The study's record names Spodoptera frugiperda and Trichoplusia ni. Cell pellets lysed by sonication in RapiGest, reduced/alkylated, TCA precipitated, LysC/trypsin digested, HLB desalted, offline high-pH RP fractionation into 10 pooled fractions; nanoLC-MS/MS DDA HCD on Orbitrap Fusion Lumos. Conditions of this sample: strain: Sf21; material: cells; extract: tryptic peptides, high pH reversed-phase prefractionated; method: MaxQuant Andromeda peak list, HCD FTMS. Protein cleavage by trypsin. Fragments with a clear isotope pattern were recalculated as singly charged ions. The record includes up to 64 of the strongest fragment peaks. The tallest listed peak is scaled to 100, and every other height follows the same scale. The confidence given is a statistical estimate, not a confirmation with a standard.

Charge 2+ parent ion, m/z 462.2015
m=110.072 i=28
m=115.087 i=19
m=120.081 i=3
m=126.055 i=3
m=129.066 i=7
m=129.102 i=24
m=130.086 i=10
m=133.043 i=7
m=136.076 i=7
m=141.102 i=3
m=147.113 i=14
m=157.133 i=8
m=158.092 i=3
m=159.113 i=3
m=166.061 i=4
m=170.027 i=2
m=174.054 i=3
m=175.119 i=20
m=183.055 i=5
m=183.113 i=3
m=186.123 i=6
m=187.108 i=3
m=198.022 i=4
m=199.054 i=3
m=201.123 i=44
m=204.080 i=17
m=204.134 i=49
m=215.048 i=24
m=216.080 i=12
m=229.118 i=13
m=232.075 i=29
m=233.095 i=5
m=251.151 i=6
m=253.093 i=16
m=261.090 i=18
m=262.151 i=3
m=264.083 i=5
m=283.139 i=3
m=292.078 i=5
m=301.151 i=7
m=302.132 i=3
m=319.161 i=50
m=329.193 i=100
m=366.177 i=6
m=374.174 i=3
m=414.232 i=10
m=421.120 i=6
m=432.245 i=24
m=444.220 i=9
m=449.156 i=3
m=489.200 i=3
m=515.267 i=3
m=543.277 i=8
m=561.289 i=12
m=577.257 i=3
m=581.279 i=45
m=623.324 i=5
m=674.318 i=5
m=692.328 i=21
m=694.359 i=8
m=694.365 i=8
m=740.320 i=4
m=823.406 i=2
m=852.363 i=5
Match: AC[+57.0215]MELN[+0.9840]GK (confidence 99%)
Formula: C36H62N10O14S2
Calculated monoisotopic mass: 922.3888 Da
Intensity explained: 40%
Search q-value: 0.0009
Neutral mass: 922.388 Da
Residues the ladder does not order: none
Assignments:
y3 319.16
y2 204.13
b2 232.08
y1-H2O 129.10
y4 432.25
y6 692.33
a2 204.08
y1 147.11
y5 561.29
y4-H2O 414.23
y1-NH3 130.09
y5-H2O 543.28
y3-H2O 301.15
imm C(cam) 133.04
int(C[+57.0215]ME) 421.12
y2-H2O 186.12
y6-H2O 674.32
y7 852.36
int(MELN[+0.9840]) 489.20
int(MEL) 374.17
y2-NH3 187.11
y3-NH3 302.13